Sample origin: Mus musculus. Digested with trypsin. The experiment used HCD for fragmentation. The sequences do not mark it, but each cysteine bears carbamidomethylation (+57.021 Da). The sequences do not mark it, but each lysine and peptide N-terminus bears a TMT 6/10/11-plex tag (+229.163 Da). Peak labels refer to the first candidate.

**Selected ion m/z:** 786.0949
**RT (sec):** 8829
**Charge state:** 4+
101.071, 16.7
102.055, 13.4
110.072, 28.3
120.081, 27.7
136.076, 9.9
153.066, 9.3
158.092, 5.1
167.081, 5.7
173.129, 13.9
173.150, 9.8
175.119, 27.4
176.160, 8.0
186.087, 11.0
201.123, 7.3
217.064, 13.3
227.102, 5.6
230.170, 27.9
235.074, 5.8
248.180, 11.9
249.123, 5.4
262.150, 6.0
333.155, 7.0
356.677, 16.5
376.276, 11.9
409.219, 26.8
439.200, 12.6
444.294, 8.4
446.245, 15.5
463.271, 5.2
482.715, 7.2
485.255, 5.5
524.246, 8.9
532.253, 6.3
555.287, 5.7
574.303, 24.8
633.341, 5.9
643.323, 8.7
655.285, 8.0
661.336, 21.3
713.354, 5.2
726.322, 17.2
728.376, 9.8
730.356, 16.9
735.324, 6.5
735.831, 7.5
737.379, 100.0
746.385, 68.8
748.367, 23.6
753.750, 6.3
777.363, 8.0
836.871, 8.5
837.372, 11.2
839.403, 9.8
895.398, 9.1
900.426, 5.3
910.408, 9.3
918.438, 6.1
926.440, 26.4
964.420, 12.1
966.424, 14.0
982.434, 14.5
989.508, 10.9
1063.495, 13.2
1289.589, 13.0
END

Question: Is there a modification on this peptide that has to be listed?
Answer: Yes, list oxidation on M6 and phosphorylation on S14.

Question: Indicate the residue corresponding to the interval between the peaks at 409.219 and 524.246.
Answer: Subtraction gives 115.027, which matches the residue mass of aspartate (D) (115.027).

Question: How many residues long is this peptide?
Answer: Peptide length = 25 residues.

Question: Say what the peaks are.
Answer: Imm-Q (101.071); Imm-E (102.055); Imm-H (110.072); Imm-F (120.081); y1-NH3 (158.092); SI-CO internal (173.129); y1 (175.119); GQ internal (186.087); SI internal (201.123); SM[Oxidation]-H2O internal (217.064); PE internal (227.102); cleaved tag (230.170); SM[Oxidation] internal (235.074); y2 (262.150); FGQ internal (333.155); y3 (409.219); b2 (446.245); y4 (524.246); y9^2+ (532.253); b3 (574.303); a4 (633.341); b4-H2O (643.323); y5 (655.285); b4 (661.336); y6 (726.322); b5-H2O (730.356); b5 (748.367); y15-H3PO4^2+ (836.871); y15-H3PO4^2+ M+1 (837.372); y7 (839.403); b6 (895.398); y16-H3PO4^2+ (910.408); b7-CH4SO (918.438); y8 (926.440); b7-H2O (964.420); b7 (982.434); y9 (1063.495); y11 (1289.589)

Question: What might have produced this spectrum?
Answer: SEQSSM[Oxidation]SIEFGQES[Phospho]PEHSLAMDFSR (99%)

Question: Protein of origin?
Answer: Microtubule-associated protein 1B (Map1b, P14873), residues 1636 to 1660.

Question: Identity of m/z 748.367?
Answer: The annotation at m/z 748.367 is b5, which stands for the first 5 residues (SEQSS), charge 1+.

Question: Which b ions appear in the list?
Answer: b2, b3, b4, b5, b6 and b7.

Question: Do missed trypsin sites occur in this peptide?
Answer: None.